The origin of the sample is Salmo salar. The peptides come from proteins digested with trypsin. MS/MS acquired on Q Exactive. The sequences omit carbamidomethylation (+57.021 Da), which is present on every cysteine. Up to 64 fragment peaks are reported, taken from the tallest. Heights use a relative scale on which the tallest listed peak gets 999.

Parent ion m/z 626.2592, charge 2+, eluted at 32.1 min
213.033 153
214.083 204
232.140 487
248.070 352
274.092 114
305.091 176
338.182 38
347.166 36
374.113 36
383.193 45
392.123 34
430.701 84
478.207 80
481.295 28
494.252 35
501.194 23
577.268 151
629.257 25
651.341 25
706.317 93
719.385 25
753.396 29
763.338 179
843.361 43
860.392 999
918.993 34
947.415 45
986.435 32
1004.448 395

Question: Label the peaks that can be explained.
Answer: 860.392 = y8; 232.140 = y2; 1004.448 = y10; 248.070 = b2; 763.338 = y7; 305.091 = b3; 706.317 = y6; 430.701 = y8^2; 478.207 = y4; 947.415 = y9; 383.193 = PGEV internal; 843.361 = y8-NH3; 347.166 = y3; 374.113 = b4-H2O; 392.123 = b4; 986.435 = y10-H2O; 629.257 = PGEVMN[Deamidated] internal

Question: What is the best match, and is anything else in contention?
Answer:
- SCGSPGEVMN[Deamidated]GR (99%)